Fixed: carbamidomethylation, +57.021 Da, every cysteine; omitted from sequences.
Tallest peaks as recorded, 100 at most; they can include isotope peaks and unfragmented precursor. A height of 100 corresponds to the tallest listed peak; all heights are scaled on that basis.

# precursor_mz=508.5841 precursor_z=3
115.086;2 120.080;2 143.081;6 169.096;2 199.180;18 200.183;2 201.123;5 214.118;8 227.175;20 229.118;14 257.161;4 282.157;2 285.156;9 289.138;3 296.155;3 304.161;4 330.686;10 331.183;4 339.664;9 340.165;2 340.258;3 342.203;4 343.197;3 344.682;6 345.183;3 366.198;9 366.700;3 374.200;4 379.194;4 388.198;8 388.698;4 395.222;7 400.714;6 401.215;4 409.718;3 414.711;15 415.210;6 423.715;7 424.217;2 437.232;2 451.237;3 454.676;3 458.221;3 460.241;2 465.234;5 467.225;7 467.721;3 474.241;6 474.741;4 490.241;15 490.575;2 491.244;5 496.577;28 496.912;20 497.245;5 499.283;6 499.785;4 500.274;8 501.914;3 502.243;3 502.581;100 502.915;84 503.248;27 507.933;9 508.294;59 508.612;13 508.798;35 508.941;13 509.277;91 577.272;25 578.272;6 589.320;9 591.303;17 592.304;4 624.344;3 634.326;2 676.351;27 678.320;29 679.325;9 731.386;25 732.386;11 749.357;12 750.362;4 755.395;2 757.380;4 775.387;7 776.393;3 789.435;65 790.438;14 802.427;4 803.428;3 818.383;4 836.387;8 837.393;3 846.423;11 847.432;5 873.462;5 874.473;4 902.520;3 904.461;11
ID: FRTWPSATSWER
Posterior probability: 0.99
Modified residues: none
Molecular formula: C70H98N20O19
Calculated mass: 1522.7317 Da
Share of listed intensity explained: 42%
Bond coverage: 7 of 11
Assigned peaks:
m/z 502.581: parent-H2O^3+
m/z 502.915: parent-H2O^3+ isotope
m/z 678.320: y5
m/z 503.248: parent-H2O^3+ 2nd isotope
m/z 577.272: y4
m/z 591.303: b4
m/z 490.241: y3
m/z 414.711: b7-H2O^2+
m/z 749.357: y6
m/z 846.423: b7
m/z 339.664: y5^2+
m/z 679.325: y5 isotope
m/z 388.198: b6^2+
m/z 836.387: y7
m/z 423.715: b7^2+
m/z 775.387: b6
m/z 467.225: y8^2+
m/z 344.682: b5^2+
m/z 474.241: b8^2+
m/z 415.210: b7-H2O^2+ isotope
m/z 578.272: y4 isotope
m/z 847.432: b7 isotope
m/z 491.244: y3 isotope
m/z 465.234: b8-H2O^2+
m/z 592.304: b4 isotope
m/z 750.362: y6 isotope
m/z 757.380: b6-H2O
m/z 379.194: b6-H2O^2+
m/z 388.698: b6^2+ isotope
m/z 304.161: y2
m/z 818.383: y7-H2O
m/z 474.741: b8^2+ isotope
m/z 289.138: y4^2+
m/z 296.155: b4^2+
m/z 458.221: y8-H2O^2+
m/z 776.393: b6 isotope
m/z 345.183: b5^2+ isotope
m/z 837.393: y7 isotope
m/z 424.217: b7^2+ isotope
m/z 340.165: y5^2+ isotope
m/z 120.080: imm. F

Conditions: Sample details: run type: standard. How were the ions fragmented? By HCD. The peptides are synthetic standards.